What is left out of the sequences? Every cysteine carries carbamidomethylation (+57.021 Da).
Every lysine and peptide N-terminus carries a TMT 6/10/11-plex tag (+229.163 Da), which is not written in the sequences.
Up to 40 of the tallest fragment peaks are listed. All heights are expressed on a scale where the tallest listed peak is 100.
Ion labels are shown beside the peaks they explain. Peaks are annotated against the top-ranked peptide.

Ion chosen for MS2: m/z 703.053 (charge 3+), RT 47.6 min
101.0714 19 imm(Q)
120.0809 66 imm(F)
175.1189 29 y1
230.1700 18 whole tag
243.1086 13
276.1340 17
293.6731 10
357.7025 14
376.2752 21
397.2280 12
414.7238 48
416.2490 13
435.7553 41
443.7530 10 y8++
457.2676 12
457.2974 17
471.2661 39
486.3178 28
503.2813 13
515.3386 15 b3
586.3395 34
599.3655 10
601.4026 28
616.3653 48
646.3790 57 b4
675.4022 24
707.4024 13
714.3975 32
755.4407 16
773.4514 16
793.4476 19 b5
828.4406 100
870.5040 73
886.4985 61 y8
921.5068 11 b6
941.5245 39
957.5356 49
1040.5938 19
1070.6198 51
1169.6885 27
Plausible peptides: {"LTAMFQATQPSEVTVVR": "90%"}
Modifications: only the fixed ones; Chemical formula: C90[13C]4H156N23[15N]O28S; Theoretical neutral mass: 2106.1346 Da; Matched intensity: 26%; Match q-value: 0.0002; Neutral mass: 2106.137 Da; Stretches of unproven order: L1-A3, A7-Q9, P10-V16

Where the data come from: The sample was prepared from Oceanidesulfovibrio marinus. Sample details: run type: fraction series; strain: CS1; material: cells. The digesting enzyme was trypsin. Instrument = Q Exactive Plus; fragmentation = HCD.